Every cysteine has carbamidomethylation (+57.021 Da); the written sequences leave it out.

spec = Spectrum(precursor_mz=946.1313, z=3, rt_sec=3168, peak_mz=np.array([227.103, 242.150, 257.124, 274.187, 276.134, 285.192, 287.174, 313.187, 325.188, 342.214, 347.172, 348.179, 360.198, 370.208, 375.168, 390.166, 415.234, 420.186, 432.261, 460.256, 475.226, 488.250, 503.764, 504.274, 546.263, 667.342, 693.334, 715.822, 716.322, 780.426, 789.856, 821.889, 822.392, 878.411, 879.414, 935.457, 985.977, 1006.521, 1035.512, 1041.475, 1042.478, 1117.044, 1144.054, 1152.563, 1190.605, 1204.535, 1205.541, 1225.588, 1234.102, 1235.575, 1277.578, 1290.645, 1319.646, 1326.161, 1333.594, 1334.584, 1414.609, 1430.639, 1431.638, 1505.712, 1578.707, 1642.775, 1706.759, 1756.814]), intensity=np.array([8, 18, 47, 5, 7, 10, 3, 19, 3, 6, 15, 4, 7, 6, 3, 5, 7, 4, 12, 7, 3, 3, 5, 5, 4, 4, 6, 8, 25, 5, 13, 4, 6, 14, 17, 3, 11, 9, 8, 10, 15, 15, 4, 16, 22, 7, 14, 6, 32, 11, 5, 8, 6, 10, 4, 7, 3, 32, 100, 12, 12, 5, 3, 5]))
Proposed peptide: GQAIYAYVTLNHGEEPSPELYTEVR 99%
Cleavages seen: 18 of 24
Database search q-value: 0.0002
Protein: Acetyl-coenzyme A synthetase (acs, Q7MBA6)
Protein positions: 556-580
Matched peaks:
* 227.103 = int EP
* 257.124 = b3
* 274.187 = y2
* 313.187 = int QAI
* 342.214 = a4
* 370.208 = b4
* 503.764 = y8^2+
* 504.274 = y4
* 667.342 = y5
* 780.426 = y6
* 821.889 = y14^2+
* 822.392 = y14^2+ isotope
* 935.457 = y16^2+
* 985.977 = y17^2+
* 1006.521 = y8
* 1035.512 = y18^2+
* 1117.044 = y19^2+
* 1144.054 = y20-17^2+
* 1152.563 = y20^2+
* 1190.605 = y10
* 1225.588 = y21-17^2+
* 1234.102 = y21^2+
* 1290.645 = y22^2+
* 1319.646 = y11
* 1326.161 = y23^2+
* 1505.712 = y13
* 1642.775 = y14
* 1756.814 = y15

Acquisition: Sampled organism(s): Photorhabdus laumondii. The protein sample was treated with trypsin for digestion. The data come from Q Exactive.